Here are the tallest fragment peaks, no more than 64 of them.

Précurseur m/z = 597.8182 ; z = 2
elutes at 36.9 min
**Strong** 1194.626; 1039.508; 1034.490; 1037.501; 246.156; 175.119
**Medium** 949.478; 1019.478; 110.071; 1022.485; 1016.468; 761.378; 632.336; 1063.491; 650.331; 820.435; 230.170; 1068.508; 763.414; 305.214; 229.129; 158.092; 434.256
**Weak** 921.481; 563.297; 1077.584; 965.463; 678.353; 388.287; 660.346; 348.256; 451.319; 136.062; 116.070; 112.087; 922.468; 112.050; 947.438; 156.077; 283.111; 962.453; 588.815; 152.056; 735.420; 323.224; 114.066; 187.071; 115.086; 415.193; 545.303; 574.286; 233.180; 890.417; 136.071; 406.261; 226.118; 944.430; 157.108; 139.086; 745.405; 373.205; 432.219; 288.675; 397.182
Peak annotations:
- 175.119: y1 +R
- 246.156: y2 +A
- 432.219: y4 +GE
- 545.303: y5 +L
- 632.336: y6 +S
- 761.378: y7 +E
- 434.256: b1 +(tmtpro)-E
- 563.297: b2 +E
- 650.331: b3 +S
- 763.414: b4 +L
- 820.435: b5 +G
- 949.478: b6 +E
- 157.108: y1-H2O
- 158.092: y1-NH3
- 229.129: y2-NH3
- 415.193: y4-NH3
- 745.405: b4-H2O
- 406.261: a1
- 735.420: a4
- 921.481: a6
- 588.815: parent-H2O++
- 1194.626: parent
- 112.087: immonium R-NH3
- 305.214: cleaved tag
Best hit: (tmtpro)-EESLGEAR
Conf.: confident
Mass error: +0.5 ppm; Bonds covered: 7 of 7; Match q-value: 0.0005; Protein's organism: Rattus norvegicus; Precursor neutral mass: 1193.622 Da

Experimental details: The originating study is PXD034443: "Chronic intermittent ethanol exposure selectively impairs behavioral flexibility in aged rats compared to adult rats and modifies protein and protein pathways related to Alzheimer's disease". The sample was obtained from Rattus norvegicus. Sample conditions: material: hippocampus; time: aged (70 weeks old at start); extract: phosphopeptide enrichment; tmt mix: ethanol gavage and water gavage rats; fraction: 11. The protease used was trypsin. Instrument = Q Exactive HF.